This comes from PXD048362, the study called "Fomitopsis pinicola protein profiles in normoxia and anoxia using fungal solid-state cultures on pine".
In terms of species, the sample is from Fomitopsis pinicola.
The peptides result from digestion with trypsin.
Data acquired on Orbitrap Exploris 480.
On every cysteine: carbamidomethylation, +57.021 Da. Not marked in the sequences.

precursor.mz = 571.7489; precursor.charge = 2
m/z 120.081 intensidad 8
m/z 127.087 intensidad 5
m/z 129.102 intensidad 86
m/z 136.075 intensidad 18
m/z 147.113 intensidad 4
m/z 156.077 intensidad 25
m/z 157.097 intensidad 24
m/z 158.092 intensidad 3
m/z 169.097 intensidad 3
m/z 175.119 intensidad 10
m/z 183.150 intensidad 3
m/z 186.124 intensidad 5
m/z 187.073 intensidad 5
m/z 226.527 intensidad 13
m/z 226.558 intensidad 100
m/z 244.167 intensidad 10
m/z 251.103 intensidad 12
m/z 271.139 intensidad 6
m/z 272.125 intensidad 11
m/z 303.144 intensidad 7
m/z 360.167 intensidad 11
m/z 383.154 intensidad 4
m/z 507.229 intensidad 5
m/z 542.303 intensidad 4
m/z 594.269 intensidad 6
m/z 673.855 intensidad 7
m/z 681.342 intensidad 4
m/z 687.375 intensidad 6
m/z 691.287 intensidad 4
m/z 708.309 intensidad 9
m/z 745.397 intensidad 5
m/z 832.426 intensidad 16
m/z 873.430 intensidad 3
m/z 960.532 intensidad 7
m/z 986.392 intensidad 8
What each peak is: 156.077 y1 +H; 303.144 y2 +F; 360.167 y3 +G; 507.229 y4 +F; 594.269 y5 +S; 708.309 y6 +N; 986.392 y8 +DY; 157.097 b2 +GV; 272.125 b3 +D; 691.287 y6-NH3; 129.102 a2; 120.081 immonium F; 136.075 immonium Y
Assignment: GVDYNSFGFH, very high, 99%
Modified residues: none; Elemental formula: C53H67N13O16; Calculated mass: 1141.4829 Da; Explained intensity: 49%; Bond coverage: 8 of 9; Residues whose order the peaks leave open: G1-V2